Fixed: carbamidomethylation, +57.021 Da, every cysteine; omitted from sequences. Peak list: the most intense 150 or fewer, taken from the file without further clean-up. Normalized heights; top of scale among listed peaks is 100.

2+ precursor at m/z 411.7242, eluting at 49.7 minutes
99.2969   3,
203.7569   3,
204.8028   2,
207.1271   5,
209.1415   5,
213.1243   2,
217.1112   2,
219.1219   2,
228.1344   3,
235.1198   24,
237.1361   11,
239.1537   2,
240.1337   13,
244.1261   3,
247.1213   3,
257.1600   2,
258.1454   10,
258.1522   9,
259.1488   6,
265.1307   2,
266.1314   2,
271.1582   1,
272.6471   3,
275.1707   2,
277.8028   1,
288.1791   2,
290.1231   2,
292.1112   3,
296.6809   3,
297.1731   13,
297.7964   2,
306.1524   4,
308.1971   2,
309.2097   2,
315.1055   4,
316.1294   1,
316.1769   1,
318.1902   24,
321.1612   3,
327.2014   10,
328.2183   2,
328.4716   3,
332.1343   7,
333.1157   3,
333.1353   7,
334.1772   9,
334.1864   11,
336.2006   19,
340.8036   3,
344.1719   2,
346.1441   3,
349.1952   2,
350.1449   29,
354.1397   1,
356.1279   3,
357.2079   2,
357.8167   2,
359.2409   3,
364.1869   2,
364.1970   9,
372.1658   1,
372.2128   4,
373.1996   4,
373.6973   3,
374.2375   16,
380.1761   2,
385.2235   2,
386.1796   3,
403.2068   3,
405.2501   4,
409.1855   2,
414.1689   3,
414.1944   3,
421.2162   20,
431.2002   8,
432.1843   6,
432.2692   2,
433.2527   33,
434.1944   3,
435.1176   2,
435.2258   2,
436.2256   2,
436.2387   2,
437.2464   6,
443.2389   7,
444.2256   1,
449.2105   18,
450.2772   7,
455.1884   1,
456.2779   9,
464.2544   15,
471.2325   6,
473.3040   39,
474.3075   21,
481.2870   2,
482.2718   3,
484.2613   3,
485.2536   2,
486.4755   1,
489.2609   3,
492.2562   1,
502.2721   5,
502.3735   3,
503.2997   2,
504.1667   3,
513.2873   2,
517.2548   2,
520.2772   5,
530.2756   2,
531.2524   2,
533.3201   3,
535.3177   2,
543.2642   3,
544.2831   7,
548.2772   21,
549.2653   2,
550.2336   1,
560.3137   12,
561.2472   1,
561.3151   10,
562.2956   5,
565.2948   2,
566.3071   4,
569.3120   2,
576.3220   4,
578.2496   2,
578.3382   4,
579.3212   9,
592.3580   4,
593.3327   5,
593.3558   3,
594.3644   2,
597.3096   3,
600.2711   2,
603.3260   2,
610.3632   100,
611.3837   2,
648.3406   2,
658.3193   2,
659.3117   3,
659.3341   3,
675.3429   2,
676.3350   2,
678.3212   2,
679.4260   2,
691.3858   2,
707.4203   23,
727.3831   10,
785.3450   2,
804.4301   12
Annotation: y5+ 610.3632 | y4+ 473.3040 | internal PHVV 433.2527 | b3+ 350.1449 | y6+ 707.4203 | b5+ 548.2772 | y4+ iso1 474.3075 | a4+ 421.2162 | internal HVV 336.2006 | b4+ 449.2105 | y3+ 374.2375 | y5-NH3++ 297.1731 | internal PHV 334.1864 | internal VVQ 327.2014 | internal PHVVQ 561.3151 | y2-NH3+ 258.1454 | y4-NH3+ 456.2779 | b4-H2O+ 431.2002 | b3-H2O+ 332.1343 | y5-NH3+ 593.3327 | p-NH3++ 403.2068 | b6-NH3+ 659.3117 | y2+ 275.1707 | y2-H2O+ 257.1600 | b5-H2O+ 530.2756 | y3-NH3+ 357.2079 | b6+ 676.3350 | a6+ 648.3406 | b6-H2O+ 658.3193
Candidate: DPHVVQK (0.98)
Molecular formula: C36H59N11O11
Calculated monoisotopic mass: 821.4396 Da
Error: -6.9 ppm
Share of listed intensity explained: 49%
Neutral mass: 821.434 Da
Order taken from the database: none

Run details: The biological source of the sample is Bos taurus. Recorded for this sample: strain: Holstein (donor dams); material: pooled embryos; setting: developed in vivo; time: 8-12 cell stage. The proteins underwent trypsin digestion. The mass spectrometer was timsTOF Pro.